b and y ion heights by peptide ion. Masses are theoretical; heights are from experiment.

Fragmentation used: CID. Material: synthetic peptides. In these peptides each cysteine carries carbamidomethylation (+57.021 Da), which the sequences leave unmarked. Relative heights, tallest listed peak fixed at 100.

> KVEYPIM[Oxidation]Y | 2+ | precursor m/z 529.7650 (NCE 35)
182.081 17 y1
228.171 1 b2
329.117 31 y2
357.213 16 b3
365.710 3 b6++
439.228 100 b7++
442.201 2 y3
520.277 49 b4
539.253 48 y4
617.329 2 b5
702.317 23 y5
730.413 44 b6
831.359 2 y6
877.449 55 b7

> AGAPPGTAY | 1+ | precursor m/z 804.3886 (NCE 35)
451.230 1 b6
508.240 3 y5
552.278 10 b7
605.293 100 y6
623.315 22 b8
676.330 6 y7

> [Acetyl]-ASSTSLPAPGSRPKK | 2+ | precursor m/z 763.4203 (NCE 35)
288.119 3 b3
372.261 3 y3
385.238 1 y7++
389.167 1 b4
469.283 3 y9++
476.199 2 b5
525.825 2 y10++
569.341 1 y11++
619.864 2 y12++
663.380 2 y13++
672.415 1 y6
690.367 1 b14++
706.896 4 y14++
769.468 11 y7
840.505 4 y8
937.558 100 y9
1050.642 5 y10
1137.674 4 y11
1154.580 4 b12
1379.728 4 b14

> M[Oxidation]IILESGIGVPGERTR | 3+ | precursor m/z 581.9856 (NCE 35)
261.127 7 b2
358.196 3 y6++
374.211 14 b3
407.730 1 y7++
436.241 3 y8++
487.295 3 b4
521.294 5 y10++
561.310 37 y4
564.810 15 y11++
616.337 1 b5
629.331 22 y12++
685.873 65 y13++
742.415 100 y14++
798.957 3 y15++

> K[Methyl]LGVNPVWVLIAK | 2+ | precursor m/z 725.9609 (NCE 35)
218.150 11 y2
256.202 3 b2
312.197 2 b6++
313.223 2 b3
331.234 21 y3
361.732 3 b7++
412.292 13 b4
414.771 2 y7++
444.318 21 y4
454.771 59 b8++
463.297 1 y8++
504.305 86 b9++
526.335 31 b5
543.386 11 y5
560.847 58 b10++
569.853 3 y10++
598.364 3 y11++
617.390 15 b11++
623.388 3 b6
652.908 5 b12++
654.906 4 y12++
729.466 1 y6
828.534 2 y7
908.535 48 b8
925.587 34 y8
1007.604 83 b9
1039.630 19 y9
1120.688 100 b10
1138.698 3 y10
1195.720 26 y11
1233.772 74 b11
1304.809 47 b12
1308.804 11 y12

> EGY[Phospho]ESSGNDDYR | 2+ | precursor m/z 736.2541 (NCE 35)
338.182 79 y2
413.670 2 y7++
430.101 7 b3
453.209 23 y3
457.186 1 y8++
521.707 2 y9++
559.144 13 b4
568.236 42 y4
643.222 16 y10++
646.176 8 b5
671.733 23 y11++
682.279 30 y5
739.301 3 y6
790.229 2 b7
826.333 96 y7
904.272 5 b8
913.365 100 y8
1019.299 8 b9
1042.407 37 y9
1134.326 32 b10
1285.437 2 y10
1297.389 5 b11
1342.458 1 y11